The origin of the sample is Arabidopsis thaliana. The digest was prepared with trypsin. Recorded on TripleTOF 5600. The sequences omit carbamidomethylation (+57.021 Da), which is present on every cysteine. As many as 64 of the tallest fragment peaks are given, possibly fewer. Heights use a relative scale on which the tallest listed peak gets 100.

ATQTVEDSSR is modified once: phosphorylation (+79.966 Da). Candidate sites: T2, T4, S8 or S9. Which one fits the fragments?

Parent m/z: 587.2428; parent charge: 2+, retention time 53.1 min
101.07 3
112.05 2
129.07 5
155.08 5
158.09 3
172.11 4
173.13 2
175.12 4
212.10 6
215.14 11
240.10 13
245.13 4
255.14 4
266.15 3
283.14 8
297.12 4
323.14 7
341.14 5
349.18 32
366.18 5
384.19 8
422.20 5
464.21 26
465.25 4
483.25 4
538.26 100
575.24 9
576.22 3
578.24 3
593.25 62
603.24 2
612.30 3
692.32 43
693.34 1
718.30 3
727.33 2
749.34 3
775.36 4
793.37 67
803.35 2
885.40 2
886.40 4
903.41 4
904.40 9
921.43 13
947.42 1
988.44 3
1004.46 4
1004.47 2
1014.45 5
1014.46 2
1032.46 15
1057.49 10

Localization to T2 is in line with y7 at 793.37 and y8 at 921.43; localization to T4 is not. The signal assigned to y5 at 593.25, y6 at 692.32 and y7 at 793.37 is compatible with T2 and not with S8. There is a fit between y5 at 593.25, y6 at 692.32 and y7 at 793.37 and T2, and none between y5 at 593.25, y6 at 692.32 and y7 at 793.37 and S9. site: T2 | peptide: AT[Phospho]QTVEDSSR.

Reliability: almost certain, 99%
Fragment matches: 155.08 b2-H3PO4, 158.09 y1-NH3, 175.12 y1, 245.13 y2-NH3, 283.14 b3-H3PO4, 349.18 y3, 384.19 b4-H3PO4, 464.21 y4, 483.25 b5-H3PO4, 538.26 precursor-H3PO4++, 575.24 y5-H2O, 576.22 y5-NH3, 578.24 precursor-H2O++, 593.25 y5, 612.30 b6-H3PO4, 692.32 y6, 727.33 b7-H3PO4, 775.36 y7-H2O, 793.37 y7, 903.41 y8-H2O, 904.40 y8-NH3, 921.43 y8, 1004.46 y9-H3PO4